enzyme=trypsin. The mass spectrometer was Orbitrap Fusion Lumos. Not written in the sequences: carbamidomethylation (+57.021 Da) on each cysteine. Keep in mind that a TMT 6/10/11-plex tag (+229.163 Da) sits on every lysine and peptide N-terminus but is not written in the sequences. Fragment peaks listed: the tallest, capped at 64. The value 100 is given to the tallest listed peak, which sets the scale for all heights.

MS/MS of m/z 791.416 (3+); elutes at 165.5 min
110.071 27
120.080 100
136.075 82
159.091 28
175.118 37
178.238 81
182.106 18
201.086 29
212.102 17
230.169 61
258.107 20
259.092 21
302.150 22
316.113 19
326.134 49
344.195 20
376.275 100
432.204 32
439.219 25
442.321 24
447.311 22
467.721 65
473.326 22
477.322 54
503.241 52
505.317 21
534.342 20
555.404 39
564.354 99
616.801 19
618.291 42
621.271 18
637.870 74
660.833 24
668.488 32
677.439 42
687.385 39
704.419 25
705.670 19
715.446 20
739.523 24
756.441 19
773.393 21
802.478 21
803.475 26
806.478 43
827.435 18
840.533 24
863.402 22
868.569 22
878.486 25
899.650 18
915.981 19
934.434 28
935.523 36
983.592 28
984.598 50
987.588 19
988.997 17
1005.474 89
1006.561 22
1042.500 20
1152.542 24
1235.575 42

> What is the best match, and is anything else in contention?
EDM[Oxidation]LEAAFTLAEEISTK [99%]

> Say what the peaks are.
y1 376.275 | y2 477.322 | y3 564.354 | y4 677.439 | y5 806.478 | y6 935.523 | y7 1006.561 | b3 621.271 | b5 863.402 | b6 934.434 | b7 1005.474 | b8 1152.542 | b9-H2O 1235.575 | imm. F 120.080 | tag ion 230.169

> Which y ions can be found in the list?
y1, y2, y3, y4, y5, y6 and y7.

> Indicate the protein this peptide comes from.
Enoyl-CoA hydratase 1 (ECH1, A0ABI8AAK7), residues 243 to 259.

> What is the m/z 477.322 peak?
m/z 477.322 is labelled y2, which refers to the last 2 residues (TK), charge 1+.

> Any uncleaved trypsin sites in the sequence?
No missed sites.